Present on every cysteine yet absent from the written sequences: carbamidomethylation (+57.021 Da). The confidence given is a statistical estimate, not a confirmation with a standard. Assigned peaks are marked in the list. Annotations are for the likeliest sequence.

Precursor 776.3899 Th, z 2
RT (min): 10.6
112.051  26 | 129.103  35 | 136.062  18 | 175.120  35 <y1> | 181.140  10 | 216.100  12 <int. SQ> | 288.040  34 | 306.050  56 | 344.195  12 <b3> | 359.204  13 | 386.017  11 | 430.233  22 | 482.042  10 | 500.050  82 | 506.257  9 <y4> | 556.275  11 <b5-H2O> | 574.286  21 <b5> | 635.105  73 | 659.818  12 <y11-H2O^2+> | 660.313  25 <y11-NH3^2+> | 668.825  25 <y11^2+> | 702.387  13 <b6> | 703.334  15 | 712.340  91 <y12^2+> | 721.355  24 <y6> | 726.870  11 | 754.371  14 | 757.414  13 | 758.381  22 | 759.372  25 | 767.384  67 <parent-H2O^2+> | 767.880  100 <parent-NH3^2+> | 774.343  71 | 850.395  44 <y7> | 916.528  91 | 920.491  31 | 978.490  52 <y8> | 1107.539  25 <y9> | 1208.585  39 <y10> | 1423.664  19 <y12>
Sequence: KSQTEKENTTTER
How sure: confident
Modifications: none; Chemical formula: C61H106N20O27; Calculated monoisotopic mass: 1550.7536 Da; Precursor mass error: +7.5 ppm; Cleavages seen: 9 of 12; Source protein: Histone-lysine N-methyltransferase SETD2 (SETD2, Q9BYW2); Observed mass: 1550.765 Da

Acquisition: This one is from Homo sapiens. The sample: extract: whole proteome; method: triplex SILAC (light/medium/heavy), basic reversed-phase fractionation, Q Exactive; silac mix: light DMSO, medium lenalidomide 1 uM, heavy lenalidomide 10 uM; fraction: A. The peptides result from digestion with trypsin. Fragment ions were generated by HCD.